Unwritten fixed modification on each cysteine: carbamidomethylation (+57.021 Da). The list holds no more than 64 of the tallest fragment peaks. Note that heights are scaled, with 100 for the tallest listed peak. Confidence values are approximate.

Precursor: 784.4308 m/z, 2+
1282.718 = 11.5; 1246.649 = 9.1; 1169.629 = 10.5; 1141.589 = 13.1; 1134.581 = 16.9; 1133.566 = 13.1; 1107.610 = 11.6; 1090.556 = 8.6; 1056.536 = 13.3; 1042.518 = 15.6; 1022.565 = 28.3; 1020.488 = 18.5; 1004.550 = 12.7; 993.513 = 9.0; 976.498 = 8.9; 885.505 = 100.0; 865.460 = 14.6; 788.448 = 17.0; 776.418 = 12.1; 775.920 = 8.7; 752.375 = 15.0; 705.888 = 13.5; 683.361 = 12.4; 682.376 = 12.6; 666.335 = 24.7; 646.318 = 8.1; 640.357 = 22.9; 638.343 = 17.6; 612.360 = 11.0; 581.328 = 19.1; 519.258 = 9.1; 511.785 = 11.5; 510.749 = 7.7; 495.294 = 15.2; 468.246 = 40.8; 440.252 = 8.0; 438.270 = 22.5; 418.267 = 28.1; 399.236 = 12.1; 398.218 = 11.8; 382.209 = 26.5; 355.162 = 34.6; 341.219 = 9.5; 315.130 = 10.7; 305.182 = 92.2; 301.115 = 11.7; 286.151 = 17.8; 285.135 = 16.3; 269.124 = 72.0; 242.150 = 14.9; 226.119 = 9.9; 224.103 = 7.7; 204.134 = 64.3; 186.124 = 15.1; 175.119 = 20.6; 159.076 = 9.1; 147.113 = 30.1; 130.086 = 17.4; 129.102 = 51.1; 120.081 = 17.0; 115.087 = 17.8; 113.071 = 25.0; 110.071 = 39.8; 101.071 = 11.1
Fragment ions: y1+ = 147.113, y2+ = 204.134, y3+ = 305.182, y4+ = 418.267, y7+ = 788.448, y8+ = 885.505, y9+ = 1022.565, y9++ = 511.785, y10+ = 1169.629, y11+ = 1282.718, b2+ = 286.151, b3+ = 399.236, b5+ = 683.361, b8++ = 519.258, y1-H2O+ = 129.102, y1-NH3+ = 130.086, y2-H2O+ = 186.124, y9-H2O+ = 1004.550, b2-NH3+ = 269.124, b3-NH3+ = 382.209, b5-NH3+ = 666.335, b8-NH3+ = 1020.488, b8-NH3++ = 510.749, b9-NH3+ = 1133.566, b10-NH3+ = 1246.649, prec-NH3++ = 775.920, internal TG = 159.076, internal QL = 242.150, internal FH = 285.135, internal PEQ = 355.162, internal LFH = 398.218, internal PEQL = 468.246, internal PEQLI = 581.328, internal PEQLIT = 682.376, Q immonium = 101.071, H immonium = 110.071, F immonium = 120.081, prec-NH3++ isotope = 776.418
Interpretation: RQ(+0.98)LFHPEQLITGK
Posterior probability: 0.45
Alternatives: R(+0.98)QLFHPEQLITGK (prob. 0.35); RQ(+0.98)IFHPEQLITGK (prob. 0.20)

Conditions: The sample derives from Homo sapiens. Sample conditions: clinical group: histologically normal; time: adult; material: retina; extract: SDS-PAGE gel protein fractionation; method: gel fractionation, LTQ Orbitrap Velos; fraction: 23. The spectra were recorded with HCD fragmentation.